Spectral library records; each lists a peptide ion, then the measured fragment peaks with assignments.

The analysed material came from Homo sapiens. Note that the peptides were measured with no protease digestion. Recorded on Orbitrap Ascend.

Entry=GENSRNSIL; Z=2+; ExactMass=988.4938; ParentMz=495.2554
124.04 (3)
132.10 (19) (y1)
136.08 (2)
141.07 (12)
150.06 (2)
159.08 (12) (a2)
170.05 (2)
173.13 (3) (int(SI-28))
184.07 (3)
187.07 (8) (b2)
201.12 (2) (int(SI))
203.14 (5)
227.14 (8)
243.13 (2)
245.19 (4) (y2)
255.13 (4)
257.20 (3)
355.15 (2)
359.17 (2)
389.68 (2)
429.16 (2)
462.24 (2)
530.21 (3)
541.25 (4)
544.25 (6) (b5)
547.24 (2)
559.26 (9)
576.28 (12)
599.28 (2)
602.36 (2) (y5)
640.26 (4)
644.35 (13)
658.28 (12)
672.34 (4)
689.40 (10) (y6)
693.26 (4)
710.29 (8)
717.33 (11) (a7)
727.31 (30) (b7-18)
728.30 (9) (b7-17)
729.36 (6)
741.40 (2)
745.32 (80) (b7)
758.47 (3)
769.30 (4)
770.29 (2)
786.41 (2) (y7-17)
787.31 (17)
795.38 (12)
803.44 (45) (y7)
812.38 (37)
823.37 (4)
828.40 (5)
830.41 (100) (a8)
840.38 (4)
840.42 (4)
841.38 (4) (b8-17)
857.42 (2)
858.41 (55) (b8)
862.48 (2)
871.55 (4)
875.46 (3)
889.38 (2)
971.48 (3)
ID confidence: very high, 99%